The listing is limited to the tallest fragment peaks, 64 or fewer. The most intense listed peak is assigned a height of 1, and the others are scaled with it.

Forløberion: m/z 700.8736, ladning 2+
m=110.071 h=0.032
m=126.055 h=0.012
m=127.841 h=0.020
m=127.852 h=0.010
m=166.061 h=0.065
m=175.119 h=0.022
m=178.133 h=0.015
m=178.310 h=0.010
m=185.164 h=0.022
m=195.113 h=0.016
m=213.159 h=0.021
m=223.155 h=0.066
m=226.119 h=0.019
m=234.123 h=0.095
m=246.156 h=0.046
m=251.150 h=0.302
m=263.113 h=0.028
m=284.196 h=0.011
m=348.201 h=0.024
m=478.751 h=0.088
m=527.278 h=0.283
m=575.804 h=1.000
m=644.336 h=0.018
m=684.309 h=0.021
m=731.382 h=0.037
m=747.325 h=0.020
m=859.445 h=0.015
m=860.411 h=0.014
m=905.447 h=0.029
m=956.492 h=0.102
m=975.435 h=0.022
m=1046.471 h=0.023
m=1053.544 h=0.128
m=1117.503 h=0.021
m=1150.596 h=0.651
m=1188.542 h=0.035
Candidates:
1) LHPPPQWAVEAR: secure
Calculated mass: 1399.7361 Da
Mass error: -2.4 ppm
Explained intensity: 85%
Bond coverage: 8 of 11
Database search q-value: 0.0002
Neutral mass: 1399.733 Da
Matched peaks: 110.07: Imm-H, 175.12: y1, 195.11: PP internal, 223.16: a2, 226.12: PQ internal, 246.16: y2, 251.15: b2, 348.20: b3, 478.75: y8(2+), 527.28: y9(2+), 575.80: y10(2+), 644.34: y11(2+), 731.38: y6, 859.45: y7, 956.49: y8, 1053.54: y9, 1150.60: y10

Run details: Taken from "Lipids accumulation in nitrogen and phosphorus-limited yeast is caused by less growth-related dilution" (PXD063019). Species in the dataset: Yarrowia lipolytica and Rhodotorula toruloides. Experimental condition: strain: IFO0880; material: cells; method: label-free data-dependent acquisition, Orbitrap Fusion Lumos. Enzyme used for proteolysis: trypsin. The method of fragmentation was HCD.